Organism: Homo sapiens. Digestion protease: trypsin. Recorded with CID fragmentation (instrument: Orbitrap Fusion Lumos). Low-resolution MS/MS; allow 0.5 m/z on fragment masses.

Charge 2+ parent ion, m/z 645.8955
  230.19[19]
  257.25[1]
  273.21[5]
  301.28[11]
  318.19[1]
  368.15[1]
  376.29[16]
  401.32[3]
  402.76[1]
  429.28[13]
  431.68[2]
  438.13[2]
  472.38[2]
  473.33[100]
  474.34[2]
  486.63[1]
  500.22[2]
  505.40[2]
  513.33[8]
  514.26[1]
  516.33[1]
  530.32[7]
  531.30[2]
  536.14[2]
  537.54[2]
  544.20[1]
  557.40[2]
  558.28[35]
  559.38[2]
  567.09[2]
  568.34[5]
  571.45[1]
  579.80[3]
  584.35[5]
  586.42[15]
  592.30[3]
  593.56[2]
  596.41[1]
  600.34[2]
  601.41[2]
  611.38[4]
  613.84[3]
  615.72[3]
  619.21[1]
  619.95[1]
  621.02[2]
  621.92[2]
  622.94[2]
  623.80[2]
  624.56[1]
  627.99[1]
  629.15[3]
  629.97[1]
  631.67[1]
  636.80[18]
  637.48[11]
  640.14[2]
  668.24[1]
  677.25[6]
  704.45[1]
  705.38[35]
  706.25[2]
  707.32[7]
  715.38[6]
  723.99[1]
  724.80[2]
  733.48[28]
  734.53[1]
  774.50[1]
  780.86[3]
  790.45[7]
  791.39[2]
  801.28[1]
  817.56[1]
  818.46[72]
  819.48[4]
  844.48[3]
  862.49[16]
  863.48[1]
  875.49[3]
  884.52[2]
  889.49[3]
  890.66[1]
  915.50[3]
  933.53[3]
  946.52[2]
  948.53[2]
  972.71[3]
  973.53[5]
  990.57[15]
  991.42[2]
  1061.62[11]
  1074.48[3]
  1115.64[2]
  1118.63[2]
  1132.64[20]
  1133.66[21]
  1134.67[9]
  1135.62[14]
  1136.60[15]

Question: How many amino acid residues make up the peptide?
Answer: The peptide has 7 residues.

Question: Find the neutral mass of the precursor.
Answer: Subtract 1.00728 from the m/z and multiply the result by 2: 1289.776 Da.

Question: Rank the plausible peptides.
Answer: (+229.16)-AQEFLPK(+229.16)
Estimated probability: 0.99
Not ruled out: nothing close

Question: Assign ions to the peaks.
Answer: 376.29 (y1 +K(+229.16)); 473.33 (y2 +P); 586.42 (y3 +L); 733.48 (y4 +F); 862.49 (y5 +E); 990.57 (y6 +Q); 301.28 (b1 +(+229.16)-A); 429.28 (b2 +Q); 558.28 (b3 +E); 705.38 (b4 +F); 818.46 (b5 +L); 915.50 (b6 +P); 568.34 (y3-H2O); 844.48 (y5-H2O); 973.53 (y6-NH3); 273.21 (a1); 401.32 (a2); 530.32 (a3); 790.45 (a5); 636.80 (precursor-H2O^2); 474.34 (y2 iso1); 559.38 (b3 iso1); 706.25 (b4 iso1); 734.53 (y4 iso1); 819.48 (b5 iso1); 863.48 (y5 iso1); 991.42 (y6 iso1)

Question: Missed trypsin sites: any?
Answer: It has none.

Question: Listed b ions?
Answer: b1, b2, b3, b4, b5 and b6.

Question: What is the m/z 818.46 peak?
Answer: That's b5 at m/z 818.46, in other words the first 5 residues (AQEFL), charge 1+.

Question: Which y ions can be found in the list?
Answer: y1, y2, y3, y4, y5 and y6.